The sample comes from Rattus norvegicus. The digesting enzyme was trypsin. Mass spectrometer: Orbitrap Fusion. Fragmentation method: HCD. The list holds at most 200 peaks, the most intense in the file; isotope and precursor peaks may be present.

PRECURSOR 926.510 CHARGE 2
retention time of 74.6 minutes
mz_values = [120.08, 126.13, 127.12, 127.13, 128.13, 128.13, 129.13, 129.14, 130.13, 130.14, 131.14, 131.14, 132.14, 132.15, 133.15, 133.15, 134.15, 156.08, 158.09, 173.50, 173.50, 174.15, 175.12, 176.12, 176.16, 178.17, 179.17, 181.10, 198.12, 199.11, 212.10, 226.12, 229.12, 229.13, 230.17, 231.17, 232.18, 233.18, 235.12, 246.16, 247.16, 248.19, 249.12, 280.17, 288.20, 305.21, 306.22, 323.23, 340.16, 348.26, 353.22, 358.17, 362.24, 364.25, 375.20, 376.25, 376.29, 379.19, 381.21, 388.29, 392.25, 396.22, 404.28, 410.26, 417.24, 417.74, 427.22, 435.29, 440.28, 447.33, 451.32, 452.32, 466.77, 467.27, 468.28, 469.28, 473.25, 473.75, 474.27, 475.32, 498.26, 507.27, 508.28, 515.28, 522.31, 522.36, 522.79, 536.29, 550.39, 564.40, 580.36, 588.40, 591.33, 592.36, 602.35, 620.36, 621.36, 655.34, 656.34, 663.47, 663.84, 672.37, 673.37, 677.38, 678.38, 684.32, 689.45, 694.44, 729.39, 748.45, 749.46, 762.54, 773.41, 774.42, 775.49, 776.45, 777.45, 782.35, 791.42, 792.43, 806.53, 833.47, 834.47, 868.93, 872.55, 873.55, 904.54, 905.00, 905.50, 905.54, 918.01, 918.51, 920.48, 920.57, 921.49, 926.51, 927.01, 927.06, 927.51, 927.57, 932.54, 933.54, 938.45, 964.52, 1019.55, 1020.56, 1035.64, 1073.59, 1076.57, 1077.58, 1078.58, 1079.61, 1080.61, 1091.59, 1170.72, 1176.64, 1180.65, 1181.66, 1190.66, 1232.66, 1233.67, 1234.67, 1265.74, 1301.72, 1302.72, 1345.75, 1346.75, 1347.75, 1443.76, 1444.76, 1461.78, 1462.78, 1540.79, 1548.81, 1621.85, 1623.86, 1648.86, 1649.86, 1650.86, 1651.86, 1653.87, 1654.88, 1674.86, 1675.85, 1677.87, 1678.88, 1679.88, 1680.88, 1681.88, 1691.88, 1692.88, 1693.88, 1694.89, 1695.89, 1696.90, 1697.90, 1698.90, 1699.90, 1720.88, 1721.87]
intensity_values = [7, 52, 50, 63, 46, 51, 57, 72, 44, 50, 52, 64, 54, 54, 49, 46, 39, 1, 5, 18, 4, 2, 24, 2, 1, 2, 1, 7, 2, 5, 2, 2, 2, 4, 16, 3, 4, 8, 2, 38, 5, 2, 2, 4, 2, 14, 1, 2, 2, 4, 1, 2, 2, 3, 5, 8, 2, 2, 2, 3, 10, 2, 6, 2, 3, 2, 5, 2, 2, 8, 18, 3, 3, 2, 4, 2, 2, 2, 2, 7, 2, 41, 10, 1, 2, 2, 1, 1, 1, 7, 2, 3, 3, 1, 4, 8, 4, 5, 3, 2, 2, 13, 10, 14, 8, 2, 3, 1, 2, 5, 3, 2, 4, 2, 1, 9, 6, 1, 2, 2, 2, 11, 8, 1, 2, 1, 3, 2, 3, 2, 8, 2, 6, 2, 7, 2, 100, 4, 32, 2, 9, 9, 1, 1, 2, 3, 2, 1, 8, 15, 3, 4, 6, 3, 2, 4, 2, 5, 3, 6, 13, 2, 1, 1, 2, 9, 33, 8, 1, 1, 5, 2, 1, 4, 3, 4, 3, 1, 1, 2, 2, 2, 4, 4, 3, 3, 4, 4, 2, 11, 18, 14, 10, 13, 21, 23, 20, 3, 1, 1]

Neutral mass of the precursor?
With 1.00728 as the proton mass, (m/z − 1.00728) × 2 = 1851.005 Da.

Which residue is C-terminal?
R, arginine.

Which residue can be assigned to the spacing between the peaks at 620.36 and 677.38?
With a residue mass of 57.02, glycine (G) matches the gap of 57.02.

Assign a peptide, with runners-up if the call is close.
#1 [+304.2071]-SDLGVGVFTPTVEAR 0.99

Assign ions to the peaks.
- imm(F), 120.08
- tag reporter, 126.13
- tag reporter, 127.12
- tag reporter, 127.13
- tag reporter, 128.13
- tag reporter, 128.13
- tag reporter, 129.13
- tag reporter, 129.14
- tag reporter, 130.13
- tag reporter, 130.14
- tag reporter, 131.14
- tag reporter, 131.14
- tag reporter, 132.14
- tag reporter, 132.15
- tag reporter, 133.15
- tag reporter, 133.15
- tag reporter, 134.15
- y(1)-NH3, 158.09
- y(1), 175.12
- y(1) isotope, 176.12
- y(2)-NH3, 229.13
- y(2), 246.16
- y(2) isotope, 247.16
- intact tag, 305.21
- intact tag isotope, 306.22
- y(3)-NH3, 358.17
- a(1), 364.25
- y(3), 375.20
- b(1), 392.25
- PTVE internal, 427.22
- y(4), 474.27
- PTVEA internal, 498.26
- b(2), 507.27
- b(2) isotope, 508.28
- a(3), 592.36
- b(3)-H2O, 602.35
- b(3), 620.36
- b(3) isotope, 621.36
- y(6)-NH3, 655.34
- y(6)-NH3 isotope, 656.34
- y(6), 672.37
- y(6) isotope, 673.37
- b(4), 677.38
- b(4) isotope, 678.38
- a(5), 748.45
- a(5) isotope, 749.46
- y(7), 773.41
- y(7) isotope, 774.42
- b(5), 776.45
- b(5) isotope, 777.45
- b(6), 833.47
- b(6) isotope, 834.47
- a(7), 904.54
- a(7) isotope, 905.54
- precursor-NH3++, 918.01
- precursor-NH3++ isotope, 918.51
- y(8), 920.48
- precursor++, 926.51
- b(7), 932.54
- b(7) isotope, 933.54
- y(9), 1019.55
- y(10), 1076.57
- b(8), 1079.61
- b(9), 1180.65
- y(12), 1232.66
- y(13), 1345.75
- y(14)-NH3, 1443.76
- y(14)-NH3 isotope, 1444.76
Probably co-isolated: [+304.2071]-AVLTEGTDVVIK[+304.2071] (2+, m/z 927.07): y(1) 451.32, b(2) 475.32, y(2) 564.40, b(3) 588.40, y(3) 663.47, b(4) 689.45, y(4) 762.54, y(7) 1035.64, b(8) 1091.59, b(9) 1190.66